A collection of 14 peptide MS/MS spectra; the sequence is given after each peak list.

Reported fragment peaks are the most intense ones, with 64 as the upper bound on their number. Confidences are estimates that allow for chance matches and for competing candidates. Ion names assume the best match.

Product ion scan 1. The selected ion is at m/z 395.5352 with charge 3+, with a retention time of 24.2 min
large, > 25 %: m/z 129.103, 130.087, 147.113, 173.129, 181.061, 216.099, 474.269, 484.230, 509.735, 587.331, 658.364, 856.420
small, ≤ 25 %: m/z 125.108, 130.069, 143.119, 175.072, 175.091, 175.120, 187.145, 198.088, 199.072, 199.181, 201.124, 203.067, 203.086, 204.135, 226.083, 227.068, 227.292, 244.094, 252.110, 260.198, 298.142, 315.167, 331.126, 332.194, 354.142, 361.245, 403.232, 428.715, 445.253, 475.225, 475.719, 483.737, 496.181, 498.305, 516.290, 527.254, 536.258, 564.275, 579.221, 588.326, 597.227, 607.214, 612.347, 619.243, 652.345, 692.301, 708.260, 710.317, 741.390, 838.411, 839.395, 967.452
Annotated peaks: 147.113 y1 +K | 260.198 y2 +I | 361.245 y3 +T | 498.305 y4 +H | 612.347 y5 +N | 741.390 y6 +E | 856.420 y7 +D | 428.715 y7++ | 536.258 y9++ +SQ | 201.124 b2 +LS | 129.103 y1-H2O | 130.087 y1-NH3 | 838.411 y7-H2O | 839.395 y7-NH3 | 967.452 y8-NH3 | 483.737 y8-H2O++ | 484.230 y8-NH3++ | 527.254 y9-H2O++ | 173.129 a2 | 198.088 internal SQ-H2O | 216.099 internal SQ | 244.094 internal QD | 252.110 internal NH | 331.126 internal SQD | 496.181 internal DENH
Rank 1: LSQDENHTIK (confidence 0.99)
Elemental formula: C49H81N15O19 | Matched intensity: 56% | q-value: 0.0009

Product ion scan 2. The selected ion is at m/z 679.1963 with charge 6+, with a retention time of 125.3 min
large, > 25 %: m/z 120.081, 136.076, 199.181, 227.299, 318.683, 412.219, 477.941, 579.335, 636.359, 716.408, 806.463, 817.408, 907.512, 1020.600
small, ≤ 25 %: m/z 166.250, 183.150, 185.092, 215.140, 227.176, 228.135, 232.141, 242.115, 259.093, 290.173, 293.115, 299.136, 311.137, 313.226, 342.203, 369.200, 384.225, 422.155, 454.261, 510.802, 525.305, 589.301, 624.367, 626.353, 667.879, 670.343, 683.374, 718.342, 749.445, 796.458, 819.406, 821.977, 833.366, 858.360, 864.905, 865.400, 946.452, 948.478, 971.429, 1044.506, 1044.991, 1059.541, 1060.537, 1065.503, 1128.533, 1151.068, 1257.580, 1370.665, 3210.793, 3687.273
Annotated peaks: 232.141 y2 +GR | 369.200 y3 +H | 579.335 y5 +PI | 290.173 y5++ | 636.359 y6 +G | 318.683 y6++ | 749.445 y7 +I | 806.463 y8 +G | 907.512 y9 +T | 454.261 y9++ | 1020.600 y10 +I | 510.802 y10++ | 624.367 y13++ +GGI | 667.879 y14++ +S | 716.408 y15++ +P | 477.941 y15+++ | 227.176 b2 +LL | 342.203 b3 +D | 670.343 b7 | 817.408 b8 +F | 1059.541 b10 +LE | 199.181 a2 | 185.092 internal PS | 215.140 internal IT | 228.135 internal GGI | 242.115 internal PGS | 259.093 internal EE | 293.115 internal YE | 299.136 internal PSGG | 412.219 internal PSGGI | 422.155 internal YEE | 525.305 internal PSGGII | 589.301 internal PGSSFL | 120.081 Imm-F | 136.076 Imm-Y
Rank 1: LLDPGSSFLELSQLAGHELYEEPLPSGGIITGIGPIHGR (confidence 0.90)
Elemental formula: C184H289N47O57 | Matched intensity: 70% | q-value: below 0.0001

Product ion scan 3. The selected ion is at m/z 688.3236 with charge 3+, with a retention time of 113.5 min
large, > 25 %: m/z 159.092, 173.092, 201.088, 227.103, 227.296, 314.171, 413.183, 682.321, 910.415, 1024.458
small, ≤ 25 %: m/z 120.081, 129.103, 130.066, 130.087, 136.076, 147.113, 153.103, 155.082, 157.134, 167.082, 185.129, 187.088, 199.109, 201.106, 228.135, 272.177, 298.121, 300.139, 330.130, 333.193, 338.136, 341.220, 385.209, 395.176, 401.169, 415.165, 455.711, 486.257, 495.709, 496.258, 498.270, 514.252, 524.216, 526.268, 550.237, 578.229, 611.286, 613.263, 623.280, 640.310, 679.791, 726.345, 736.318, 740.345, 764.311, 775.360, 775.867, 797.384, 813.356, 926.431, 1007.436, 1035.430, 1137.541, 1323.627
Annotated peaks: 147.113 y1 +K | 333.193 y2 +W | 496.258 y3 +Y | 611.286 y4 +D | 682.321 y5 +A | 813.356 y6 +M | 910.415 y7 +P | 455.711 y7++ | 1024.458 y8 +N | 1137.541 y9 +I | 1323.627 y10 +W | 775.360 y12++ +PE | 201.088 b2 +AE | 314.171 b3 +I | 385.209 b4 +A | 514.252 b5 +E | 740.345 b7 +PE | 926.431 b8 +W | 129.103 y1-H2O | 130.087 y1-NH3 | 1007.436 y8-NH3 | 173.092 a2 | 486.257 a5 | 157.134 internal IA-CO | 185.129 internal IA | 199.109 internal EP-CO | 227.103 internal EP | 228.135 internal IN | 300.139 internal PMA | 413.183 internal PEW | 415.165 internal PMAD | 526.268 internal PEWI | 578.229 internal PMADY | 640.310 internal PEWIN | 764.311 internal PMADYW | 136.076 Imm-Y | 159.092 Imm-W | 775.867 y12++ 13C
Rank 1: AEIAEPEWINPMADYWK (confidence 0.99)
Elemental formula: C96H135N21O28S | Matched intensity: 78% | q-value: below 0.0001

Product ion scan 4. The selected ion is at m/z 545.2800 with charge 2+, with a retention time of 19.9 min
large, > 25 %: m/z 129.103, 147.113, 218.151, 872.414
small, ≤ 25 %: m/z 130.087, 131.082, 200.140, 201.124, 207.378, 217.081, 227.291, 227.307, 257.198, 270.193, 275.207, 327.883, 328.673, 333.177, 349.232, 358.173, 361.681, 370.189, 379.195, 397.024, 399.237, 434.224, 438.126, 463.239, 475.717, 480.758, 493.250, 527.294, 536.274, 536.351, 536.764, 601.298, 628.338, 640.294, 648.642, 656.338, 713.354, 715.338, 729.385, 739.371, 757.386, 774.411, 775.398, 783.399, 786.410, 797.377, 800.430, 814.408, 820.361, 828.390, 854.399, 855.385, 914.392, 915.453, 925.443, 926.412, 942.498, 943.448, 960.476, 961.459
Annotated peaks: 147.113 y1 +K | 218.151 y2 +A | 333.177 y3 +D | 434.224 y4 +T | 820.361 y7 +EQE | 270.193 b2 +RL | 399.237 b3 +E | 527.294 b4 +Q | 656.338 b5 +E | 328.673 b5++ | 757.386 b6 +T | 379.195 b6++ | 872.414 b7 +D | 943.448 b8 +A | 129.103 y1-H2O | 130.087 y1-NH3 | 200.140 y2-H2O | 201.124 y2-NH3 | 915.453 y8-H2O | 739.371 b6-H2O | 370.189 b6-H2O++ | 854.399 b7-H2O | 855.385 b7-NH3 | 925.443 b8-H2O | 926.412 b8-NH3 | 628.338 a5 | 729.385 a6 | 536.274 parent-H2O++ | 536.764 parent-NH3++ | 217.081 internal TD
Rank 1: RLEQETDAK (confidence 0.99)
Elemental formula: C44H76N14O18 | Matched intensity: 79% | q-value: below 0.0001

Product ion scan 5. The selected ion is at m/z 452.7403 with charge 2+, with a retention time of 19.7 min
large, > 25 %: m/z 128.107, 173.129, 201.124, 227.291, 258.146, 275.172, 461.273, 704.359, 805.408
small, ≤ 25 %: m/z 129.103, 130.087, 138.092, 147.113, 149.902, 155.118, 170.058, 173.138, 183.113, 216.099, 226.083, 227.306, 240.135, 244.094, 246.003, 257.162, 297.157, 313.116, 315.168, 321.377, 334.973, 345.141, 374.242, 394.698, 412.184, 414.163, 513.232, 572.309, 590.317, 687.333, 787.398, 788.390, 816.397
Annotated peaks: 147.113 y1 +K | 275.172 y2 +Q | 374.242 y3 +V | 461.273 y4 +S | 590.317 y5 +E | 704.359 y6 +N | 805.408 y7 +T | 201.124 b2 +VT | 315.168 b3 +N | 129.103 y1-H2O | 130.087 y1-NH3 | 257.162 y2-H2O | 258.146 y2-NH3 | 572.309 y5-H2O | 687.333 y6-NH3 | 787.398 y7-H2O | 394.698 y7-NH3++ | 183.113 b2-H2O | 297.157 b3-H2O | 513.232 b5-H2O | 173.129 a2 | 216.099 internal TN | 226.083 internal NE-H2O | 244.094 internal NE | 345.141 internal TNE
Rank 1: VTNESVQK (confidence 0.99)
Elemental formula: C37H65N11O15 | Matched intensity: 77% | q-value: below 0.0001

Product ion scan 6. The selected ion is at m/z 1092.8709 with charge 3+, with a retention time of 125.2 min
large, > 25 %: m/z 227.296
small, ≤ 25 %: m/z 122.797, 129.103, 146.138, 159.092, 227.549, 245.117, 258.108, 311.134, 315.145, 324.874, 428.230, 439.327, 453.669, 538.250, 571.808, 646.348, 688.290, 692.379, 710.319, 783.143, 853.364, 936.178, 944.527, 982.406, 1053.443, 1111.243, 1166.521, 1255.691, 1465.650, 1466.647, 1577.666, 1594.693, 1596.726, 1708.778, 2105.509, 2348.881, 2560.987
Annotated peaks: 538.250 y4 | 853.364 y7 +ADE | 982.406 y8 +E | 1053.443 y9 +A | 1166.521 y10 +L | 1465.650 y13 +GNQ | 1594.693 y14 +E | 129.103 b2++ +KK | 571.808 b10++ | 1255.691 b11 +I | 692.379 b12++ +Q | 245.117 y2-NH3 | 1577.666 y14-NH3 | 428.230 internal IQW | 159.092 Imm-W | 1466.647 y13 13C
Rank 1: KKIEDSIEQAIQWLEGNQLAEADEFEDK (confidence 0.90)
Elemental formula: C143H222N36O52 | Matched intensity: 44% | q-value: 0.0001

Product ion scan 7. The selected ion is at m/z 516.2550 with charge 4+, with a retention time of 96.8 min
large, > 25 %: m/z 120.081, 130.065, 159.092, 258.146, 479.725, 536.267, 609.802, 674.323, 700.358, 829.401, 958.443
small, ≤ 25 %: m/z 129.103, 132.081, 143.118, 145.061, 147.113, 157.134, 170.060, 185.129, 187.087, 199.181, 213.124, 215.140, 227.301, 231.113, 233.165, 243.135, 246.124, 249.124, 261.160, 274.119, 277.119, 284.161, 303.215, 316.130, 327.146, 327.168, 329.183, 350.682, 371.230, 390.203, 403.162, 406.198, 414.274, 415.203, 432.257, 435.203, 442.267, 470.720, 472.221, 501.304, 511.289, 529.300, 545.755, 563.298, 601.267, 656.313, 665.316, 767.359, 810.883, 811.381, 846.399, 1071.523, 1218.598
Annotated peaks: 147.113 y1 +K | 303.215 y2 +R | 432.257 y3 +E | 563.298 y4 +M | 700.358 y5 +H | 350.682 y5++ | 829.401 y6 +E | 415.203 y6++ | 958.443 y7 +E | 479.725 y7++ | 1071.523 y8 +L | 536.267 y8++ | 1218.598 y9 +F | 609.802 y9++ | 674.323 y10++ +E | 767.359 y11++ +W | 810.883 y12++ +S | 846.399 y13++ +A | 145.061 b2 +SG | 258.146 b3 +L | 371.230 b4 +L | 442.267 b5 +A | 529.300 b6 +S | 129.103 y1-H2O | 406.198 y6-H2O++ | 470.720 y7-H2O++ | 665.316 y10-H2O++ | 511.289 b6-H2O | 414.274 a5 | 501.304 a6 | 157.134 internal LA-CO | 185.129 internal LA | 215.140 internal LE-CO | 233.165 internal FL-CO | 243.135 internal LE | 246.124 internal SW-CO | 249.124 internal EF-CO | 261.160 internal FL | 274.119 internal SW | 277.119 internal EF | 316.130 internal WE | 390.203 internal EFL | 403.162 internal SWE | 120.081 Imm-F | 159.092 Imm-W | 811.381 y12++ 13C
Rank 1: SGLLASWEFLEEHMERK (confidence 0.99)
Elemental formula: C92H140N24O28S | Matched intensity: 83% | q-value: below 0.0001

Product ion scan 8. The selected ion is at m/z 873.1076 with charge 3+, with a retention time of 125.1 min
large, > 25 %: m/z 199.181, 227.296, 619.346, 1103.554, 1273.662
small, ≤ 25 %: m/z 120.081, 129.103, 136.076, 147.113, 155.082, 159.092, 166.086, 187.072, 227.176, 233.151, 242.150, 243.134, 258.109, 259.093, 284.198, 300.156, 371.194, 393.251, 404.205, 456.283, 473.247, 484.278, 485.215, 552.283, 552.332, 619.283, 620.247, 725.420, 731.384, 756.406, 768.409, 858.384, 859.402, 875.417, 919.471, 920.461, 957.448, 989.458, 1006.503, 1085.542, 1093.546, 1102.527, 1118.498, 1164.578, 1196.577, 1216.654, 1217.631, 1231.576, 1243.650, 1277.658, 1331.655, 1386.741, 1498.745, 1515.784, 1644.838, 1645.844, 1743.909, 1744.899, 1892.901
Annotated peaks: 147.113 y1 +K | 393.251 y3 +FV | 619.346 y5 +PE | 756.406 y6 +H | 919.471 y7 +Y | 1006.503 y8 +S | 1103.554 y9 +P | 552.283 y9++ | 1216.654 y10 +L | 1273.662 y11 +G | 1386.741 y12 +L | 1515.784 y13 +E | 1644.838 y14 +E | 1743.909 y15 +V | 1892.901 y16 +C(mmts) | 227.176 b2 +LL | 284.198 b3 +G | 484.278 b5 +EA | 725.420 b7 +LQ | 1102.527 b10 +C(mmts)VE | 1231.576 b11 +E | 129.103 y1-H2O | 1085.542 y9-H2O | 199.181 a2 | 456.283 a5 | 187.072 internal GE | 242.150 internal LQ | 243.134 internal EL | 258.109 internal GEA | 259.093 internal EE | 300.156 internal LGE | 371.194 internal LGEA | 485.215 internal PSYH | 120.081 Imm-F | 136.076 Imm-Y | 1645.844 y14 13C | 1744.899 y15 13C
Rank 1: LLGEALQC(mmts)VEELGLPSYHPEFVK (confidence 0.99)
Elemental formula: C119H185N27O35S2 | Matched intensity: 75% | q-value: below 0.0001

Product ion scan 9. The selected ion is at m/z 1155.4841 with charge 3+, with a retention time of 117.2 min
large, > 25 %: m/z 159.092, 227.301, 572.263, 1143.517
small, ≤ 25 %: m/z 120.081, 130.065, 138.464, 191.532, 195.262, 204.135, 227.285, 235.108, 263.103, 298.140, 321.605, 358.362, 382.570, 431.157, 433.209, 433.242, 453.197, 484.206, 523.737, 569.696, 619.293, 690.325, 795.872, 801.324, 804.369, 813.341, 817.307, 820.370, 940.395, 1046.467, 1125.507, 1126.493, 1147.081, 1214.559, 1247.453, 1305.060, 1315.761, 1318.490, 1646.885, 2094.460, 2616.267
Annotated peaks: 204.135 y2 +GK | 433.242 y4 +TQ | 820.370 y7 +EEE | 1046.467 y9 +PE | 523.737 y9++ | 1143.517 y10 +P | 572.263 y10++ | 1214.559 y11 +A | 263.103 b2 +DF | 433.209 b4 +IG | 619.293 b5 +W | 690.325 b6 +A | 804.369 b7 +N | 1125.507 y10-H2O | 1126.493 y10-NH3 | 235.108 a2 | 298.140 internal PEA | 431.157 internal WED | 453.197 internal PPEE | 484.206 internal PEAAD | 120.081 Imm-F | 159.092 Imm-W
Rank 1: DFIGWANPEAADDSMWEDAEAPPEEEETQGK (confidence 0.90)
Elemental formula: C149H210N36O58S | Matched intensity: 65% | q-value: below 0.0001

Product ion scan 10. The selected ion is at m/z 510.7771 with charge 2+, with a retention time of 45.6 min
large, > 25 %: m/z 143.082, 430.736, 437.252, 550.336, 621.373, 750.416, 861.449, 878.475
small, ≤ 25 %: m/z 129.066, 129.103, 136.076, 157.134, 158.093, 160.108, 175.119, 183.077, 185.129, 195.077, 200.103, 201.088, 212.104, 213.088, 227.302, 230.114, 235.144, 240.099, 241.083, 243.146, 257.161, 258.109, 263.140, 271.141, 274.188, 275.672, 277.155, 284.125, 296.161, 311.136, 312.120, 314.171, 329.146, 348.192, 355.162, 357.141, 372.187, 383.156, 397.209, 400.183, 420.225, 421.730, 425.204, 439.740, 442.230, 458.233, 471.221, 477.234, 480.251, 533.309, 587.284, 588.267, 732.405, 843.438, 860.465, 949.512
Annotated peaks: 175.119 y1 +R | 274.188 y2 +V | 437.252 y3 +Y | 550.336 y4 +L | 275.672 y4++ | 621.373 y5 +A | 750.416 y6 +E | 878.475 y7 +Q | 439.740 y7++ | 949.512 y8 +A | 143.082 b2 +AA | 271.141 b3 +Q | 400.183 b4 +E | 471.221 b5 +A | 158.093 y1-NH3 | 257.161 y2-NH3 | 420.225 y3-NH3 | 533.309 y4-NH3 | 732.405 y6-H2O | 860.465 y7-H2O | 861.449 y7-NH3 | 430.736 y7-H2O++ | 383.156 b4-NH3 | 243.146 a3 | 372.187 a4 | 157.134 internal AL-CO | 183.077 internal EA-H2O | 185.129 internal AL | 200.103 internal AQ | 201.088 internal EA | 230.114 internal QE-CO | 235.144 internal YV-CO | 240.099 internal QE-H2O | 258.109 internal QE | 263.140 internal YV | 277.155 internal LY | 296.161 internal EAL-H2O | 311.136 internal AQE-H2O | 314.171 internal EAL | 329.146 internal AQE | 348.192 internal ALY | 442.230 internal QEAL | 477.234 internal EALY | 136.076 Imm-Y
Rank 1: AAQEALYVR (confidence 0.99)
Elemental formula: C45H73N13O14 | Matched intensity: 90% | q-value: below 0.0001

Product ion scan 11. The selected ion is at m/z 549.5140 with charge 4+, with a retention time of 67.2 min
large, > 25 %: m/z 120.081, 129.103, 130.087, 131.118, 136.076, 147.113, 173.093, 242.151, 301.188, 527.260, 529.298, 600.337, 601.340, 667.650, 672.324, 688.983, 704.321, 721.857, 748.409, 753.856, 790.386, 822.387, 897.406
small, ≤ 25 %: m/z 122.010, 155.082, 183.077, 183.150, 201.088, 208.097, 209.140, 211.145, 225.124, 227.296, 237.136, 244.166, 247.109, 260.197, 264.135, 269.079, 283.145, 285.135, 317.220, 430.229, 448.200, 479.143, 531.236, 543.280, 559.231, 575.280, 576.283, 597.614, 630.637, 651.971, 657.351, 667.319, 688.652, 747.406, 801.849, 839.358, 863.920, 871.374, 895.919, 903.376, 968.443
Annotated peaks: 147.113 y1 +K | 260.197 y2 +I | 317.220 y3 +G | 575.280 y9++ | 704.321 y11++ +EE | 753.856 y12++ +V | 822.387 y13++ +H | 895.919 y14++ +F | 597.614 y14+++ | 651.971 y15+++ +Y | 242.151 b2 +LQ | 129.103 y1-H2O | 130.087 y1-NH3 | 543.280 y9-CH4SO++ | 672.324 y11-CH4SO++ | 721.857 y12-CH4SO++ | 790.386 y13-CH4SO++ | 863.920 y14-CH4SO++ | 225.124 b2-NH3 | 448.200 internal YFH | 120.081 Imm-F | 136.076 Imm-Y
Rank 1: LQYFHVEEDRNWNM(ox)GIK (confidence 0.99)
Elemental formula: C98H143N27O29S | Matched intensity: 40% | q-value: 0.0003

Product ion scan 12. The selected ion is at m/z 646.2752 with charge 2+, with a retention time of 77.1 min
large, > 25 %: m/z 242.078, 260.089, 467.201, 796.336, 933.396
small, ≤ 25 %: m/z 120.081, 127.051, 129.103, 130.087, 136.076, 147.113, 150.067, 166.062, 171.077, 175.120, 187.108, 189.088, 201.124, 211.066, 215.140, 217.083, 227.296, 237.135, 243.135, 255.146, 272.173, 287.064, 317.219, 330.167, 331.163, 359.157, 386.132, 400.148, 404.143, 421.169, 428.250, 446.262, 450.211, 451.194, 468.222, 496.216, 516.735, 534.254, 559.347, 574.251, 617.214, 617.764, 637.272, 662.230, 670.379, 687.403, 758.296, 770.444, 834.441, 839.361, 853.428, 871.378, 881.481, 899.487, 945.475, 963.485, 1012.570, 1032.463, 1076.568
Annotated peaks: 175.120 y1 +R | 272.173 y2 +P | 421.169 y3 +C(mmts) | 534.254 y4 +L | 796.336 y6 +C(mmts)I | 933.396 y7 +H | 467.201 y7++ | 1032.463 y8 +V | 516.735 y8++ | 574.251 y9++ +D | 617.764 y10++ +S | 260.089 b3 +GSD | 359.157 b4 +V | 496.216 b5 +H | 758.296 b7 +C(mmts)I | 871.378 b8 +L | 255.146 y2-NH3 | 404.143 y3-NH3 | 127.051 b2-H2O | 242.078 b3-H2O | 331.163 a4 | 468.222 a5 | 637.272 parent-H2O++ | 237.135 internal VH | 287.064 internal HC(mmts) | 386.132 internal VHC(mmts) | 400.148 internal HC(mmts)I
Rank 1: GSDVHC(mmts)ILC(mmts)PR (confidence 0.99)
Elemental formula: C51H86N16O15S4 | Matched intensity: 66% | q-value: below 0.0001

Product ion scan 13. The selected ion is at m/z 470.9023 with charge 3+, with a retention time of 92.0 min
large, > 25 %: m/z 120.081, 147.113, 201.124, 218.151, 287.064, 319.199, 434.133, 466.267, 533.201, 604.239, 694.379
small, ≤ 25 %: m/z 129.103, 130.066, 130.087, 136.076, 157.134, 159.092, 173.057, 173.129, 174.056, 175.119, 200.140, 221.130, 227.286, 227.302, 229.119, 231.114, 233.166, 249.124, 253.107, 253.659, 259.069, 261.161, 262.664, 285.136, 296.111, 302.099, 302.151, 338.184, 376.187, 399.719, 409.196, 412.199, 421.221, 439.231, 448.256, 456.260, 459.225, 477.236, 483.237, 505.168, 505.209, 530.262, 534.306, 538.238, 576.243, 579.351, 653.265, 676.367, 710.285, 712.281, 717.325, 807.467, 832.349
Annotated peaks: 147.113 y1 +K | 218.151 y2 +A | 319.199 y3 +T | 466.267 y4 +F | 579.351 y5 +I | 694.379 y6 +D | 807.467 y7 +I | 287.064 b2 +C(mmts)H | 434.133 b3 +F | 533.201 b4 +V | 604.239 b5 +A | 717.325 b6 +I | 832.349 b7 +D | 129.103 y1-H2O | 130.087 y1-NH3 | 200.140 y2-H2O | 201.124 y2-NH3 | 448.256 y4-H2O | 676.367 y6-H2O | 259.069 a2 | 505.209 a4 | 576.243 a5 | 221.130 internal FT-CO | 229.119 internal ID | 231.114 internal FT-H2O | 233.166 internal IF-CO | 249.124 internal FT | 261.161 internal IF | 285.136 internal HF | 376.187 internal DIF | 477.236 internal DIFT | 120.081 Imm-F
Rank 1: C(mmts)HFVAIDIFTAK (confidence 0.99)
Elemental formula: C65H99N15O16S2 | Matched intensity: 77% | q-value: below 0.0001

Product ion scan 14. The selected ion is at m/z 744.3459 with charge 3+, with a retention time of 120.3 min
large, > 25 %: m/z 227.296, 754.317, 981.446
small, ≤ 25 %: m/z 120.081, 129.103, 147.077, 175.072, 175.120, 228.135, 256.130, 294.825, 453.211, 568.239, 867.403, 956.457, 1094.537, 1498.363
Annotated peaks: 175.120 y1 +R | 453.211 y3 +YD | 568.239 y4 +D | 754.317 y5 +W | 867.403 y6 +I | 981.446 y7 +N | 1094.537 y8 +L | 175.072 b2 +SS | 256.130 b3-H2O | 147.077 a2 | 228.135 internal LN | 120.081 Imm-F
Rank 1: SSVFGSSAEDGLLNIWDYDR (confidence 0.90)
Elemental formula: C98H143N25O35 | Matched intensity: 65% | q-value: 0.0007

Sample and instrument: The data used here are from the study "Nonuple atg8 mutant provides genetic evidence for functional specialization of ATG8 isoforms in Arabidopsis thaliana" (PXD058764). Organism of origin: Arabidopsis thaliana. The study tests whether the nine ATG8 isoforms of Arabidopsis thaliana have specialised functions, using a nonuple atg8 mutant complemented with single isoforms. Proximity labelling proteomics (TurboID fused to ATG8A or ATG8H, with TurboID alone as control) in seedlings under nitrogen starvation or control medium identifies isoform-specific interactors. Sample details: strain: Col-0; material: seedlings, 7-day-old; extract: streptavidin pull-down of biotinylated proteins, on-bead trypsin digest. Digestion enzyme: trypsin. Which instrument and fragmentation? Orbitrap Exploris 480 and HCD.